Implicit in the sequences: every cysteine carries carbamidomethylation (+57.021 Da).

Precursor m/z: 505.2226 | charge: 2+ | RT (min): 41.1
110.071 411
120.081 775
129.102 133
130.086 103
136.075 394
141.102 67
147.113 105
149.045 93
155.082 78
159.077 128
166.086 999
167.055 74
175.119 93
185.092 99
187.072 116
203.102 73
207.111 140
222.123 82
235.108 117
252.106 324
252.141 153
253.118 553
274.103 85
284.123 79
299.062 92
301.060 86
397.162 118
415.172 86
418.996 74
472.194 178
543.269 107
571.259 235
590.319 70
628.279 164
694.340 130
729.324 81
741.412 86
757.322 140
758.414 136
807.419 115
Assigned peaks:
| m/z | ion |
|---|---|
| 110.07 | imm H |
| 120.08 | imm F |
| 136.08 | imm Y |
| 159.08 | int. GE-CO |
| 166.09 | y1 |
| 187.07 | int. GE |
| 235.11 | y2-H2O |
| 252.11 | b2 |
| 253.12 | y2 |
| 274.10 | int. GES |
| 397.16 | b3-H2O |
| 415.17 | b3 |
| 472.19 | b4 |
| 543.27 | a5 |
| 571.26 | b5 |
| 628.28 | b6 |
| 729.32 | a7 |
| 757.32 | b7 |
Leading candidate: HNYGVGESF
Probability correct: 0.99
Other candidates: none
Modifications: none | Formula: C45H60N12O15 | Calculated mass: 1008.4301 Da | Error: +0.5 ppm | Matched intensity: 70% | Cleavages seen: 7 of 8 | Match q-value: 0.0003

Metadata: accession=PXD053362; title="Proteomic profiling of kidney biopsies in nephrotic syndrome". The sample derives from Homo sapiens. Recorded for this sample: material: laser-microdissected kidney biopsy tissue (FFPE); clinical group: idiopathic nephrotic syndrome. The protease here was trypsin. MS instrument: Orbitrap Exploris 480 | fragmentation: HCD.